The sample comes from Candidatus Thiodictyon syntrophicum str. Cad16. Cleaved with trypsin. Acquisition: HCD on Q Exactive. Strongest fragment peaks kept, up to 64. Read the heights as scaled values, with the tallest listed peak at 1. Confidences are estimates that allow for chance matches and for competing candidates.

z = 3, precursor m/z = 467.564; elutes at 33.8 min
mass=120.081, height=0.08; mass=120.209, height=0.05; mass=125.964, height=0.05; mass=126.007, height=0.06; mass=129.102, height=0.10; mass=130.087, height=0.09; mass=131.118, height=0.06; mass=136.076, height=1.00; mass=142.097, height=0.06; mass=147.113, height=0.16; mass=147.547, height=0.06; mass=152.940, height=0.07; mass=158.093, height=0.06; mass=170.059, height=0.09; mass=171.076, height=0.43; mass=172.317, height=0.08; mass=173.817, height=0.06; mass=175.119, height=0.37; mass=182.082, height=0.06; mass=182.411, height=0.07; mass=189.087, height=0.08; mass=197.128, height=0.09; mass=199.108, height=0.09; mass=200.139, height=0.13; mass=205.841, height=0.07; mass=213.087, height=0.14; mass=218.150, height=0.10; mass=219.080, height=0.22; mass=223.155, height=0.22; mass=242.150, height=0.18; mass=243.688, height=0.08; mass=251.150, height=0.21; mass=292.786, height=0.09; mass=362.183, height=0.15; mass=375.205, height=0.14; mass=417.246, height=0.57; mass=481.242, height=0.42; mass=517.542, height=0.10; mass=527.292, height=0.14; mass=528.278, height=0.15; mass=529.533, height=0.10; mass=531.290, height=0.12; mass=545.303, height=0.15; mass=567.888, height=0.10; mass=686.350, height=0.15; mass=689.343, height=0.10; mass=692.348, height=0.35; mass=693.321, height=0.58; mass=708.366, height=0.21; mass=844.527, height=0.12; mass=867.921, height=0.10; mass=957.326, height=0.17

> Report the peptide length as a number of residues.
The peptide is 11 residues long.

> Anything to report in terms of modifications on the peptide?
None to report.

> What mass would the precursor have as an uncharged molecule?
Neutral mass = 3 × (m/z − 1.00728) = 1399.670 Da.

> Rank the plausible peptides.
- HIETPDYQIER (0.99)

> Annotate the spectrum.
175.119  y1
417.246  y3
545.303  y4
708.366  y5
251.150  b2
481.242  b4
693.321  b6
158.093  y1-NH3
527.292  y4-H2O
528.278  y4-NH3
362.183  b3-H2O
223.155  a2
199.108  internal TP
213.087  internal PD
242.150  internal QI
136.076  imm Y

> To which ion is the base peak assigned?
The ion at m/z 136.076 is imm Y, corresponding to the immonium ion of tyrosine.

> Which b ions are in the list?
b2, b4 and b6.

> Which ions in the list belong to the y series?
y1, y3, y4 and y5.

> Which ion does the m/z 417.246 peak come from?
You are looking at y3 at m/z 417.246, which corresponds to the last 3 residues (IER), charge 1+.